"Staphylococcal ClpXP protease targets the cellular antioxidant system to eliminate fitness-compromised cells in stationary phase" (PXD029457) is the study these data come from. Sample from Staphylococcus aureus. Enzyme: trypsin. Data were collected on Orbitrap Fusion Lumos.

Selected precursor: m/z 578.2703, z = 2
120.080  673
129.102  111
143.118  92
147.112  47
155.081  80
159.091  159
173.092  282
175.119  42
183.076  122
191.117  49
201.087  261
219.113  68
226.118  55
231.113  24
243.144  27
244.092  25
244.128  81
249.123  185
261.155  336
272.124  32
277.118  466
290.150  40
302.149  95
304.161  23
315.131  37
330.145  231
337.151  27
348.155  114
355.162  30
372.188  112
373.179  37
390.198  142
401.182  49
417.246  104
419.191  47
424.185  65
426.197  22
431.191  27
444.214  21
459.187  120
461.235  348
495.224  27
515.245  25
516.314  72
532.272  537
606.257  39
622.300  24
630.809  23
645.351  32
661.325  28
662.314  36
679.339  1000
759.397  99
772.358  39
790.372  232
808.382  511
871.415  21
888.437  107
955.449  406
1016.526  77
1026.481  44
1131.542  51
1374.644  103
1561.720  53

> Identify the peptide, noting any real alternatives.
EAFEFAAENK - 99%

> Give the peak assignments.
120.08 = imm F, 129.10 = y1-H2O, 147.11 = y1, 173.09 = a2, 183.08 = b2-H2O, 191.12 = int(AF-CO), 201.09 = b2, 219.11 = int(AF), 243.14 = y2-H2O, 244.09 = int(EN), 244.13 = y2-NH3, 249.12 = int(FE-CO), 261.16 = y2, 272.12 = int(AAE), 277.12 = int(FE), 290.15 = int(FAA), 315.13 = int(AEN), 330.15 = b3-H2O, 348.16 = b3, 372.19 = y3-H2O, 390.20 = y3, 419.19 = int(EFAA), 424.19 = int(FEF), 459.19 = b4-H2O, 461.24 = y4, 495.22 = int(AFEF), 515.25 = y5-NH3, 532.27 = y5, 606.26 = b5-H2O, 661.33 = y6-H2O, 662.31 = y6-NH3, 679.34 = y6, 790.37 = y7-H2O, 808.38 = y7, 955.45 = y8, 1026.48 = y9
Looks chimeric with: GLWNEDKENEVIER, 3+, precursor 577.62. Ions: 175.12 = y1, 304.16 = y2, 417.25 = y3, 516.31 = y4, 645.35 = y5, 759.40 = y6, 888.44 = y7, 1374.64 = y11